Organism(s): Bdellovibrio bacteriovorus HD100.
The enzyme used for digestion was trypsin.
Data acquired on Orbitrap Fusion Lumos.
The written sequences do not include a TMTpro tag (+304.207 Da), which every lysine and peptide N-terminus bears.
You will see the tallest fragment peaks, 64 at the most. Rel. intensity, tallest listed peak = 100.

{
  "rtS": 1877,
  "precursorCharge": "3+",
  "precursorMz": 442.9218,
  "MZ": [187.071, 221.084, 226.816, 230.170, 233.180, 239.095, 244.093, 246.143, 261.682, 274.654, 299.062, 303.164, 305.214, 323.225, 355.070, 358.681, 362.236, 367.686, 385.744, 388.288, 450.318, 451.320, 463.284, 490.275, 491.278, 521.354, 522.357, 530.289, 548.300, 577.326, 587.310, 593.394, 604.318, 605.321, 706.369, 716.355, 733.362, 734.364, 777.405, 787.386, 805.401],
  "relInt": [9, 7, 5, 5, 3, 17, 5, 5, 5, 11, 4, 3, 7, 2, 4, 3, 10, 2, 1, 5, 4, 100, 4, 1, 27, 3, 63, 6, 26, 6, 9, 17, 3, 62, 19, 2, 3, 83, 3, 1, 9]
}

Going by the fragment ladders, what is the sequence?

The precursor is at m/z 442.9218, its charge is 3+, and its neutral mass is 1325.744 Da.

y ions: C-terminus first, starting mass water plus a proton (19.018):
y1 451.320: +432.302 = K(+304.21)
y2 522.357: +71.037 = A
y3 593.394: +71.037 = A
Subtracting the last y ion from MH+: 733.36 = a gap, not read here

Stepping through the b ions from the N-terminus, beginning from a proton (1.007):
b1 362.236: +361.229 = G with the terminal +304.21
b2 491.278: +129.042 = E
b3 548.300: +57.022 = G
b4 605.321: +57.021 = G
b5 734.364: +129.043 = E
b6 805.401: +71.037 = A
From the final b ion to the whole peptide (MH+ minus water): 503.34 = possibly A + K(+304.21)

The peptide comes out as GEGGEAAK, calculated mass 1325.744 Da.

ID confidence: very strong
Peak labels:
- internal-EG, 187.07
- internal-EGG, 244.09
- y(2) 2+, 261.68
- intact tag, 305.21
- b(1), 362.24
- y(1), 451.32
- a(2), 463.28
- b(2), 491.28
- y(2), 522.36
- b(3)-H2O, 530.29
- b(3), 548.30
- a(4), 577.33
- b(4)-H2O, 587.31
- y(3), 593.39
- b(4), 605.32
- a(5), 706.37
- b(5)-H2O, 716.36
- b(5), 734.36
- a(6), 777.41
- b(6)-H2O, 787.39
- b(6), 805.40